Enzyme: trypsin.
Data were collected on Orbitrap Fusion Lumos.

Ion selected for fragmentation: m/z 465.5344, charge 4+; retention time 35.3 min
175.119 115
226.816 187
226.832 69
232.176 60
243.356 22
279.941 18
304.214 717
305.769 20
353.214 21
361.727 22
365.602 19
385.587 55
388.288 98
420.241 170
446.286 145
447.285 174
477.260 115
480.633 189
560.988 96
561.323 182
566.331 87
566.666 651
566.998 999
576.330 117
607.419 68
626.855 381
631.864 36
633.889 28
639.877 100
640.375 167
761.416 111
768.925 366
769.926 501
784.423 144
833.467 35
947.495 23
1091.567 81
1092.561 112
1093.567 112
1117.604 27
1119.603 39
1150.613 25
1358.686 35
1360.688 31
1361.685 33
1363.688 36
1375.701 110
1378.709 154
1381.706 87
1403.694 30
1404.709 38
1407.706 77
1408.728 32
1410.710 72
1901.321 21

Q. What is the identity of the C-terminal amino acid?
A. Arginine, R.

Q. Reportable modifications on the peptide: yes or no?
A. Yes. What should be reported: a TMTpro tag on the N-terminus, a TMTpro tag on K5 and a TMTpro tag on K7.

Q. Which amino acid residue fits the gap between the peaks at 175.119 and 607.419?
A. Gap 432.300: lysine (K) with a TMTpro tag, residue mass 432.302.

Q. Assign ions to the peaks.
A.
m/z 175.119: y1
m/z 607.419: y2
m/z 304.214: y2(2+)
m/z 361.727: y3(2+)
m/z 385.587: y4(3+)
m/z 480.633: y7(3+)
m/z 420.241: b1
m/z 477.260: b2
m/z 576.330: b3
m/z 626.855: b6(2+)
m/z 353.214: y3-NH3(2+)
m/z 633.889: y5-NH3(2+)

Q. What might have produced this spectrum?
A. [TMTpro]-DGVEK[TMTpro]DK[TMTpro]R (confidence 0.99)

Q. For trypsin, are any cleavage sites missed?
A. The enzyme failed to cut after K5 and K7, giving a count of 2.

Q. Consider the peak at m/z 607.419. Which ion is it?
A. At m/z 607.419 the ion is y2, which denotes the last 2 residues (KR), charge 1+.

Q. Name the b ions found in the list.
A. b1, b2, b3 and b6.